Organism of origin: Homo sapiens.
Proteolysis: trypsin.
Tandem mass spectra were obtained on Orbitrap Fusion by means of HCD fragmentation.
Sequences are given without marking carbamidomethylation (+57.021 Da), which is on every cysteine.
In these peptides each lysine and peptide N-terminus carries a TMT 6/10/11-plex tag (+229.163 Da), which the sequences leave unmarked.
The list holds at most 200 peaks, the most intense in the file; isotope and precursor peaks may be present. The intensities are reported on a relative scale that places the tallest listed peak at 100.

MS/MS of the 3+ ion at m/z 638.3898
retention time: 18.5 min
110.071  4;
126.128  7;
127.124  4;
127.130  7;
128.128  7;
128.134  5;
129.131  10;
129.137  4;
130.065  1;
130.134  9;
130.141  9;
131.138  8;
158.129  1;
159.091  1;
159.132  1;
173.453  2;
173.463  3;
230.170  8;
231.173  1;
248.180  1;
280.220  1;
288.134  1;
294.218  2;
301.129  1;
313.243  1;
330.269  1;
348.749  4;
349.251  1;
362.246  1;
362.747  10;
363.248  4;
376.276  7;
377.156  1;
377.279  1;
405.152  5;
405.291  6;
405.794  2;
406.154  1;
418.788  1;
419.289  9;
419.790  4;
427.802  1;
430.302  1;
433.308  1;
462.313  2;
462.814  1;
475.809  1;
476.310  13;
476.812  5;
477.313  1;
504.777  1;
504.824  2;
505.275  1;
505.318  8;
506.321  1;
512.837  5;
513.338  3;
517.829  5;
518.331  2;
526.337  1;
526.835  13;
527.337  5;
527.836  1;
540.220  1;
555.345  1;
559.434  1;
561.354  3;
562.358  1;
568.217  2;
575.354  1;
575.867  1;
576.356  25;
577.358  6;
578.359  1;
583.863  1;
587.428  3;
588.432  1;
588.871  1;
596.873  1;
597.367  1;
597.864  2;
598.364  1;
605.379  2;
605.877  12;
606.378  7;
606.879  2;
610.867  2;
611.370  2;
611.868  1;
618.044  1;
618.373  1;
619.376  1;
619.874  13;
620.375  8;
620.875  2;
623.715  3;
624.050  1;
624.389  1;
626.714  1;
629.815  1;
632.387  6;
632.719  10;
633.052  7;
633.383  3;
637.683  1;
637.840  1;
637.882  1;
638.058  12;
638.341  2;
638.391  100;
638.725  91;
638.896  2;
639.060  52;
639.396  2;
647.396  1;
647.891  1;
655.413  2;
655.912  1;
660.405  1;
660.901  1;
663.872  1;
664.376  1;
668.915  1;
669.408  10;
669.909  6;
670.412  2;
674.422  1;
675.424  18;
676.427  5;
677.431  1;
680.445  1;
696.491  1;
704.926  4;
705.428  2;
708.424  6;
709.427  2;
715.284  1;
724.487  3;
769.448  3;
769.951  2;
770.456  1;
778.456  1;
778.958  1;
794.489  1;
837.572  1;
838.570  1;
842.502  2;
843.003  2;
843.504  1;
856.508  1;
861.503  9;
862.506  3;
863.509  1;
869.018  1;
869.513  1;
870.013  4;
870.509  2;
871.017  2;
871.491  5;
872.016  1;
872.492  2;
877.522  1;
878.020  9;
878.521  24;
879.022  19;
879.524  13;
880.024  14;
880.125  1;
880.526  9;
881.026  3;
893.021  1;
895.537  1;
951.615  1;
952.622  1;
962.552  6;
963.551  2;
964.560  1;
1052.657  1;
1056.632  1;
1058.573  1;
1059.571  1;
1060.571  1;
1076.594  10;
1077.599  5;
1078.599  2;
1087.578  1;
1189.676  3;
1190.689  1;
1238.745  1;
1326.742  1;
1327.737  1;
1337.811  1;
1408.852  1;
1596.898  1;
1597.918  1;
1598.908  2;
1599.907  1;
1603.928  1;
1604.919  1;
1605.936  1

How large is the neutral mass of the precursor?
Result 1912.148 Da; calc: (m/z − 1.00728) × 3.

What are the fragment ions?
638.391 = p+++, 638.725 = p+++ isotope, 639.060 = p+++ 2nd isotope, 576.356 = y3, 675.424 = y4, 476.310 = b4++, 526.835 = b5++, 619.874 = b6++, 669.408 = b7++, 632.719 = p-NH3+++, 362.747 = b2++, 1076.594 = y7, 129.131 = reporter, 419.289 = b3++, 130.141 = reporter, 130.134 = reporter, 861.503 = y5, 131.138 = reporter, 505.318 = y2, 620.375 = b6++ isotope, 230.170 = tag ion, 126.128 = reporter, 127.130 = reporter, 633.052 = p-NH3+++ isotope, 376.276 = y1, 128.128 = reporter, 577.358 = y3 isotope, 669.909 = b7++ isotope, 962.552 = y6, 632.387 = p-H2O+++, 476.812 = b4++ isotope, 1077.599 = y7 isotope, 128.134 = reporter, 517.829 = b5-H2O++, 676.427 = y4 isotope, 527.337 = b5++ isotope, 127.124 = reporter, 110.071 = immonium H, 129.137 = reporter, 363.248 = b2++ isotope, 419.790 = b3++ isotope, 704.926 = b8++, 862.506 = y5 isotope, 769.448 = b9++, 633.383 = p-NH3+++ 2nd isotope, 1189.676 = y8, 587.428 = b1, 724.487 = b2, 518.331 = b5-H2O++ isotope, 670.412 = b7++ 2nd isotope, 639.396 = p+++ 3rd isotope, 705.428 = b8++ isotope, 963.551 = y6 isotope, 610.867 = b6-H2O++, 620.875 = b6++ 2nd isotope, 611.370 = b6-H2O++ isotope, 769.951 = b9++ isotope, 294.218 = b1++, 1078.599 = y7 2nd isotope, 1326.742 = y9, 506.321 = y2 isotope, 159.091 = immonium W, 559.434 = a1, 377.279 = y1 isotope, 1052.657 = b5, 951.615 = b4, 1059.571 = y7-NH3, 837.572 = b3, 696.491 = a2, 527.836 = b5++ 2nd isotope, 588.432 = b1 isotope, 660.901 = b7-NH3++, 863.509 = y5 2nd isotope, 477.313 = b4++ 2nd isotope, 231.173 = tag ion isotope, 1327.737 = y9 isotope, 663.872 = y9++, 1190.689 = y8 isotope, 952.622 = b4 isotope, 964.560 = y6 2nd isotope, 611.868 = b6-H2O++ 2nd isotope, 1337.811 = b7, 288.134 = int(TW), 677.431 = y4 2nd isotope, 660.405 = b7-H2O++, 1060.571 = y7-NH3 isotope, 838.570 = b3 isotope, 770.456 = b9++ 2nd isotope, 1238.745 = b6, 1408.852 = b8, 664.376 = y9++ isotope, 578.359 = y3 2nd isotope

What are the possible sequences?
KHINTWVAEK (near certain, 99%)

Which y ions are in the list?
y1, y2, y3, y4, y5, y6, y7, y8 and y9.